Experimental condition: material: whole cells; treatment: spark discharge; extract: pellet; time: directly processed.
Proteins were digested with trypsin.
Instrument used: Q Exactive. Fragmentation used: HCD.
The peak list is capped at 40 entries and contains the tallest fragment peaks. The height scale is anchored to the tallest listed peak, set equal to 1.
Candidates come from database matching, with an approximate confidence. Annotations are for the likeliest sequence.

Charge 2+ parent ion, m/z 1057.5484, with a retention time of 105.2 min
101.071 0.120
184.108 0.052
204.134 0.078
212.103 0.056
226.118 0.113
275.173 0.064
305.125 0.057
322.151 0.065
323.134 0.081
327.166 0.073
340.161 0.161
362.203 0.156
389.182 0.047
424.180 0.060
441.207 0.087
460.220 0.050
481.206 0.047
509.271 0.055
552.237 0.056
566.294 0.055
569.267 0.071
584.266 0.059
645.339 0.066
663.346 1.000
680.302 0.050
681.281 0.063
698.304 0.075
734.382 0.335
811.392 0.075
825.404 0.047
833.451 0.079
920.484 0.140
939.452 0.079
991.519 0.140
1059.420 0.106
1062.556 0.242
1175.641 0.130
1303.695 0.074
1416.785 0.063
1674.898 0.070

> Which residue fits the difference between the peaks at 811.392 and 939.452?
The gap is 128.060, which matches glutamine (Q), residue mass 128.059.

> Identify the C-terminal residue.
Lysine, written K.

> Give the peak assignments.
| m/z | ion |
|---|---|
| 204.13 | y2 |
| 275.17 | y3 |
| 362.20 | y4 |
| 509.27 | y5 |
| 566.29 | y6 |
| 663.35 | y7 |
| 734.38 | y8 |
| 833.45 | y9 |
| 920.48 | y10 |
| 991.52 | y11 |
| 1062.56 | y12 |
| 1175.64 | y13 |
| 1303.70 | y14 |
| 1416.79 | y15 |
| 212.10 | b2 |
| 340.16 | b3 |
| 441.21 | b4 |
| 569.27 | b6 |
| 698.30 | b7 |
| 811.39 | b8 |
| 939.45 | b9 |
| 645.34 | y7-H2O |
| 322.15 | b3-H2O |
| 323.13 | b3-NH3 |
| 424.18 | b4-NH3 |
| 481.21 | b5-NH3 |
| 552.24 | b6-NH3 |
| 680.30 | b7-H2O |
| 681.28 | b7-NH3 |
| 184.11 | a2 |
| 226.12 | internal-PQ |
| 327.17 | internal-PQT |
| 389.18 | internal-PGFS |
| 460.22 | internal-PGFSA |
| 584.27 | internal-PQTGAE |
| 101.07 | imm. Q |

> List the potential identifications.
1) NPQTGAELQIAASVAPGFSAGK [very strong]